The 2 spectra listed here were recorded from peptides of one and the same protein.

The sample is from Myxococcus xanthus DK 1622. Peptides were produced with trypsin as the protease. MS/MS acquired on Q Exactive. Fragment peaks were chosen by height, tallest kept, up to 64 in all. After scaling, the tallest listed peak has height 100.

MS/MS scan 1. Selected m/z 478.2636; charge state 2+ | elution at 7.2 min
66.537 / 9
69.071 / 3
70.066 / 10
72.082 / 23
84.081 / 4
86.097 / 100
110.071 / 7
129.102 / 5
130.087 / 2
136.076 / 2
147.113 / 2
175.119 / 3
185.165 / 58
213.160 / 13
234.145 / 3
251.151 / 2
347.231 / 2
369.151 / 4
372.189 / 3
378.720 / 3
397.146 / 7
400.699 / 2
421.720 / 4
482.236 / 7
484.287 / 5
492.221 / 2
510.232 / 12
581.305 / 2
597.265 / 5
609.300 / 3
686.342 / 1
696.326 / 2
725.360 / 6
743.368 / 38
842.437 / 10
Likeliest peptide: IVGSDHLSK
How sure: near certain, 99%
Annotation:
66.537 / 9 "?"
69.071 / 3 "?"
70.066 / 10 "?"
72.082 / 23 "immonium V"
84.081 / 4 "immonium K-NH3"
86.097 / 100 "immonium L/I"
110.071 / 7 "immonium H"
129.102 / 5 "y1-H2O"
130.087 / 2 "y1-NH3"
136.076 / 2 "?"
147.113 / 2 "y1"
175.119 / 3 "?"
185.165 / 58 "a2"
213.160 / 13 "b2"
234.145 / 3 "y2"
251.151 / 2 "int. HL"
347.231 / 2 "y3"
369.151 / 4 "?"
372.189 / 3 "y7(2+)"
378.720 / 3 "?"
397.146 / 7 "int. GSDH"
400.699 / 2 "?"
421.720 / 4 "y8(2+)"
482.236 / 7 "?"
484.287 / 5 "y4"
492.221 / 2 "?"
510.232 / 12 "?"
581.305 / 2 "y5-H2O"
597.265 / 5 "?"
609.300 / 3 "b6"
686.342 / 1 "y6"
696.326 / 2 "?"
725.360 / 6 "y7-H2O"
743.368 / 38 "y7"
842.437 / 10 "y8"

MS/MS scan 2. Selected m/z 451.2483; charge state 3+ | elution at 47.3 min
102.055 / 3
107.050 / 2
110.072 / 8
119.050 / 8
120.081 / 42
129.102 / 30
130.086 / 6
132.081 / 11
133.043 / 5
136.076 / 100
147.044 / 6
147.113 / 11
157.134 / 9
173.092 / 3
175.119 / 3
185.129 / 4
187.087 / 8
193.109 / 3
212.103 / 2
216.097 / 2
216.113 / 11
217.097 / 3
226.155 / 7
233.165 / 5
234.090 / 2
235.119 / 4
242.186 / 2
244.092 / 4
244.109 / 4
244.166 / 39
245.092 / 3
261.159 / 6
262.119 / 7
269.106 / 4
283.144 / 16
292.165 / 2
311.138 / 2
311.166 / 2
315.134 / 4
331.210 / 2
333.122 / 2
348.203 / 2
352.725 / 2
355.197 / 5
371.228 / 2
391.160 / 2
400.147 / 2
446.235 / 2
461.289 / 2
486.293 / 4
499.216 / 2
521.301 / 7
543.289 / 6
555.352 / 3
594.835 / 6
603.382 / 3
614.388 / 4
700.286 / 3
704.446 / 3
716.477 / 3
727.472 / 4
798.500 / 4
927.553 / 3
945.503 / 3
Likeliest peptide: YFNEALKLEPK
How sure: near certain, 99%
Annotation:
102.055 / 3 "immonium E"
107.050 / 2 "?"
110.072 / 8 "?"
119.050 / 8 "?"
120.081 / 42 "immonium F"
129.102 / 30 "y1-H2O"
130.086 / 6 "y1-NH3"
132.081 / 11 "?"
133.043 / 5 "?"
136.076 / 100 "immonium Y"
147.044 / 6 "?"
147.113 / 11 "y1"
157.134 / 9 "int. AL-CO"
173.092 / 3 "?"
175.119 / 3 "?"
185.129 / 4 "int. AL"
187.087 / 8 "?"
193.109 / 3 "?"
212.103 / 2 "?"
216.097 / 2 "int. NE-CO"
216.113 / 11 "?"
217.097 / 3 "?"
226.155 / 7 "y2-H2O"
233.165 / 5 "?"
234.090 / 2 "?"
235.119 / 4 "?"
242.186 / 2 "int. LK"
244.092 / 4 "int. NE"
244.109 / 4 "?"
244.166 / 39 "y2"
245.092 / 3 "?"
261.159 / 6 "?"
262.119 / 7 "int. FN"
269.106 / 4 "?"
283.144 / 16 "a2"
292.165 / 2 "?"
311.138 / 2 "b2"
311.166 / 2 "?"
315.134 / 4 "?"
331.210 / 2 "?"
333.122 / 2 "?"
348.203 / 2 "?"
352.725 / 2 "?"
355.197 / 5 "y3-H2O"
371.228 / 2 "int. KLE"
391.160 / 2 "int. FNE"
400.147 / 2 "?"
446.235 / 2 "?"
461.289 / 2 "?"
486.293 / 4 "y4"
499.216 / 2 "?"
521.301 / 7 "y9(2+)"
543.289 / 6 "?"
555.352 / 3 "?"
594.835 / 6 "y10(2+)"
603.382 / 3 "?"
614.388 / 4 "y5"
700.286 / 3 "?"
704.446 / 3 "?"
716.477 / 3 "?"
727.472 / 4 "y6"
798.500 / 4 "?"
927.553 / 3 "y8"
945.503 / 3 "?"

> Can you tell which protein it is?
Tetratricopeptide repeat protein (MXAN_4208, Q1D4P0).

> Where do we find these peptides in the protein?
IVGSDHLSK (35-43), YFNEALKLEPK (123-133).

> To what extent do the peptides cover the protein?
20 of 261 residues, which is 8%.